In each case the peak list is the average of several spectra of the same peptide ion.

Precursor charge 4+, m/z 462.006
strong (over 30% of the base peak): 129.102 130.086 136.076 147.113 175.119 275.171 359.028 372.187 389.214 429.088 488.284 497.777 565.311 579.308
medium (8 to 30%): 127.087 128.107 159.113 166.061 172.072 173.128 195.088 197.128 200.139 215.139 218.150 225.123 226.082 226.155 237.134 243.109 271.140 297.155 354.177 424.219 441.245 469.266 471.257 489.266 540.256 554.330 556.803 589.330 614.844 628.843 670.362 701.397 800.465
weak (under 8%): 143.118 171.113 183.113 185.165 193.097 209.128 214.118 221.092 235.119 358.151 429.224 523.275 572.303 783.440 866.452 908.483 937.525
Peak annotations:
147.113	y1
218.150	y2
275.171	y3
389.214	y4
488.284	y5
589.330	y6
908.483	y9
523.275	y10(2+)
226.155	b2
441.245	b4
554.330	b5
701.397	b6
800.465	b7
937.525	b8
469.266	b8(2+)
497.777	b9(2+)
579.308	b10(2+)
628.843	b11(2+)
129.102	y1-H2O
130.086	y1-NH3
200.139	y2-H2O
372.187	y4-NH3
471.257	y5-NH3
572.303	y6-NH3
209.128	b2-NH3
424.219	b4-NH3
783.440	b7-NH3
489.266	b9-NH3(2+)
172.072	int. NG
193.097	int. GY-CO
195.088	int. HG
214.118	int. VN
221.092	int. GY
237.134	int. VH
243.109	int. NGA
271.140	int. VNG
358.151	int. HGY
136.076	imm. Y
Top candidate: KPTNLFVHGYVTVNGAK
Confidence: 0.99
Modified residues: none; Monoisotopic mass: 1843.9945 Da; Bonds covered: 14 of 16; Order taken from the database: K1-P2, T3-N4

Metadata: Sampled organism(s): Escherichia coli. For these spectra the fragmentation method was HCD.